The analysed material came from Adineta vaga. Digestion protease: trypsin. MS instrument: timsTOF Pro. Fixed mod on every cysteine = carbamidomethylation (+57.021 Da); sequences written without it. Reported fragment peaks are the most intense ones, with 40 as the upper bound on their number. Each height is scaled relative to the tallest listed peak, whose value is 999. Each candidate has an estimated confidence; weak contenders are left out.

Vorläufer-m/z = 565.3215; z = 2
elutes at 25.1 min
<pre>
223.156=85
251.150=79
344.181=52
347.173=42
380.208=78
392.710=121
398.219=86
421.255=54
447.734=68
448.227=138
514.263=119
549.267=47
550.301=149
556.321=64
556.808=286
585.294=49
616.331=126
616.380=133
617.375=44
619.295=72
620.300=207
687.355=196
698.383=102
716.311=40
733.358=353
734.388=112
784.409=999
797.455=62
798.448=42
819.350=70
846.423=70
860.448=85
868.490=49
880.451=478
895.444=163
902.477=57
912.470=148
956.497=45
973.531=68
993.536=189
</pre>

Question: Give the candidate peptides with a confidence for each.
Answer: RLEDAIVASR (confident)

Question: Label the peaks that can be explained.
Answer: b4 at 514.263 | prec-H2O²⁺ at 556.321 | prec-NH3²⁺ at 556.808 | b5 at 585.294 | y6 at 616.380 | b6 at 698.383 | b7 at 797.455 | y8 at 860.448 | b8 at 868.490 | y9-NH3 at 956.497 | y9 at 973.531
Further peaks fit a co-eluting peptide: HLFIAATSDR, 2+, precursor 565.80. Ions: b2 at 251.150 | b3 at 398.219 | y5 at 549.267 | y6 at 620.300 | y8 at 880.451 | y9 at 993.536